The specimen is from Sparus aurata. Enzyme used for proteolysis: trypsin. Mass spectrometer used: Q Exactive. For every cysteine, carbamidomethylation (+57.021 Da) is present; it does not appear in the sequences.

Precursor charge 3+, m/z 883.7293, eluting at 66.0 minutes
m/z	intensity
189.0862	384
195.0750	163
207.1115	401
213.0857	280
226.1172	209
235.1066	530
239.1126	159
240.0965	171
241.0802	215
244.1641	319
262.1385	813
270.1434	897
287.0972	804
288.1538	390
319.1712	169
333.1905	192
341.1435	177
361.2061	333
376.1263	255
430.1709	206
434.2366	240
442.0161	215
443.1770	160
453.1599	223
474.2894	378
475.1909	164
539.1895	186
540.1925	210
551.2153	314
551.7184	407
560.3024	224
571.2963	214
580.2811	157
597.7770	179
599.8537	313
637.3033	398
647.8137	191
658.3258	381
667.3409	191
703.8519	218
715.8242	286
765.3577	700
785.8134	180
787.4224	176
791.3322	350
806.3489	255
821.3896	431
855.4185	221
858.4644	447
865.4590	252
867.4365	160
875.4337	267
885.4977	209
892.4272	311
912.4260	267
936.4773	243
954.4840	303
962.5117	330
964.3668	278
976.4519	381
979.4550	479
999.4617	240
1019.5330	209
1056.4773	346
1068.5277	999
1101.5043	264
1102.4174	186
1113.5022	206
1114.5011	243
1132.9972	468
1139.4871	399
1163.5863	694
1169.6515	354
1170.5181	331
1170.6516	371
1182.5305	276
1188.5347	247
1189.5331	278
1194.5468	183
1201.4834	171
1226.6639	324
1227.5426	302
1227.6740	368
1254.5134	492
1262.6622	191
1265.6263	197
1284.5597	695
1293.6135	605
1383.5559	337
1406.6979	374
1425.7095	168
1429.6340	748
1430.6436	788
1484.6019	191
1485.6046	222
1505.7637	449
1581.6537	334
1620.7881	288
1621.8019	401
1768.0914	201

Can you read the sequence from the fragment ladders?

Precursor m/z 883.7293 at 3+ works out to 2648.166 Da neutral mass.

From the C-terminus, the y series, with water plus one proton (19.018) as its origin:
y2 333.1905: +314.1727 = a gap that could be K + W
y3 434.2366: +101.0461 = T
y4 571.2963: +137.0597 = H
y5 658.3258: +87.0295 = S
y6 821.3896: +163.0638 = Y
y7 892.4272: +71.0376 = A
y8 979.4550: +87.0278 = S
y9 1139.4871: +160.0321 = C(+57.02)
y10 1254.5134: +115.0263 = D
y11 1383.5559: +129.0425 = E
y12 1484.6019: +101.0460 = T
y13 1581.6537: +97.0518 = P
MH+ - last y ion: 1067.52 = a gap that this step does not resolve

b ions in order from the N-terminus, measured from a proton (1.007):
b2 189.0862: +188.0789 = a gap that could be G + M, or S + T
b3 288.1538: +99.0676 = V
b? 855.4185: +567.2647 = a gap that this step does not resolve
b? 954.4840: +99.0655 = V
b? 1068.5277: +114.0437 = N

Sequence with mass gaps: <gap 188.0789>V<gap 567.2647>VNPTEDCSAYSHT<gap 314.1727>.

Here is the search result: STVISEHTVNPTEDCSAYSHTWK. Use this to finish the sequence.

188.0789 = ST (calculated 188.080)
567.2647 = ISEHT (calculated 567.265)
314.1727 = WK (calculated 314.174)
Total: 2648.181 Da calculated, 2648.166 Da from the precursor.

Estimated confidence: probable
Annotated peaks: b10+ (1068.5277) | b3-H2O+ (270.1434) | y10+ (1254.5134) | y8+ (979.4550) | y6+ (821.3896) | y9+ (1139.4871) | b3+ (288.1538) | b2+ (189.0862) | y5+ (658.3258) | y13++ (791.3322) | y11+ (1383.5559) | y13+ (1581.6537) | y7+ (892.4272) | b9+ (954.4840) | b9-H2O+ (936.4773) | y3+ (434.2366) | y12+ isotope (1485.6046) | b8+ (855.4185) | y4+ (571.2963) | y2+ (333.1905) | y12+ (1484.6019) | internal PTED (443.1770)